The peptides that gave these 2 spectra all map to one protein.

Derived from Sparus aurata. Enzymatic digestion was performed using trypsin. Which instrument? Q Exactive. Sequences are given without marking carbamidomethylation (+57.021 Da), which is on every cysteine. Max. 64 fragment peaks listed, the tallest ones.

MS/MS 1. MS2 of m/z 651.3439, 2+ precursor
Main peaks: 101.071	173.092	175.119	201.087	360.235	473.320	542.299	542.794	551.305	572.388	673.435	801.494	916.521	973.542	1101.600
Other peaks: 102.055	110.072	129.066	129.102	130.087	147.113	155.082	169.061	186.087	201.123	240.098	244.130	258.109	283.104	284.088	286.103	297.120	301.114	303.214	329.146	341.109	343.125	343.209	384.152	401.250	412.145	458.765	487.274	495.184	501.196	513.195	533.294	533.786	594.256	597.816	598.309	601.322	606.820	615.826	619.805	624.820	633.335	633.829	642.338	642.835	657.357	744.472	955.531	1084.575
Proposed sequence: AEQGDGATVLGKR (0.99)
Peak identities: 175.12 is y1 +R, 303.21 is y2 +K, 360.24 is y3 +G, 473.32 is y4 +L, 572.39 is y5 +V, 673.44 is y6 +T, 744.47 is y7 +A, 801.49 is y8 +G, 401.25 is y8^2+, 916.52 is y9 +D, 458.77 is y9^2+, 973.54 is y10 +G, 487.27 is y10^2+, 1101.60 is y11 +Q, 551.31 is y11^2+, 615.83 is y12^2+ +E, 201.09 is b2 +AE, 329.15 is b3 +Q, 501.20 is b5 +GD, 343.21 is y3-NH3, 955.53 is y10-H2O, 1084.58 is y11-NH3, 542.30 is y11-H2O^2+, 542.79 is y11-NH3^2+, 606.82 is y12-H2O^2+, 173.09 is a2, 642.34 is parent-H2O^2+, 642.84 is parent-NH3^2+, 129.07 is internal GA, 186.09 is internal QG, 201.12 is internal TV, 240.10 is internal EQ-H2O, 258.11 is internal EQ, 301.11 is internal QGD, 101.07 is Q immonium, 102.06 is E immonium

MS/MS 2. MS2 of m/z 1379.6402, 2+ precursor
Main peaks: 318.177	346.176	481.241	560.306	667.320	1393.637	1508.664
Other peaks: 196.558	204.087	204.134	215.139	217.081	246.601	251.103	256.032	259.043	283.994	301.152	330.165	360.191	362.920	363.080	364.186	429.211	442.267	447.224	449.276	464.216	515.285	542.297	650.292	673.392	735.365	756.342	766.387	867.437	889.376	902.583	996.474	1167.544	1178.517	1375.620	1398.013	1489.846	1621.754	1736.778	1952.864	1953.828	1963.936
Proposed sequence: LSYITLDTDDIDPEGNETVWYNGK (0.99)
Peak identities: 204.13 is y2 +GK, 318.18 is y3 +N, 481.24 is y4 +Y, 667.32 is y5 +W, 766.39 is y6 +V, 867.44 is y7 +T, 996.47 is y8 +E, 1167.54 is y10 +GN, 1393.64 is y12 +PE, 1508.66 is y13 +D, 1621.75 is y14 +I, 1736.78 is y15 +D, 1952.86 is y17 +TD, 364.19 is b3 +LSY, 301.15 is y3-NH3, 464.22 is y4-NH3, 650.29 is y5-NH3, 1375.62 is y12-H2O, 346.18 is b3-H2O, 560.31 is b5-H2O, 673.39 is b6-H2O, 215.14 is internal IT, 217.08 is internal DT, 251.10 is internal SY, 330.17 is internal TLD

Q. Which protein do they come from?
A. Dimethylglycine dehydrogenase, mitochondrial (DMGDH, A0A671VKX2).

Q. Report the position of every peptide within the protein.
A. AEQGDGATVLGKR (38-50), LSYITLDTDDIDPEGNETVWYNGK (777-800).

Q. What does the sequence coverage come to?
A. Covered residues: 37/870 (4%).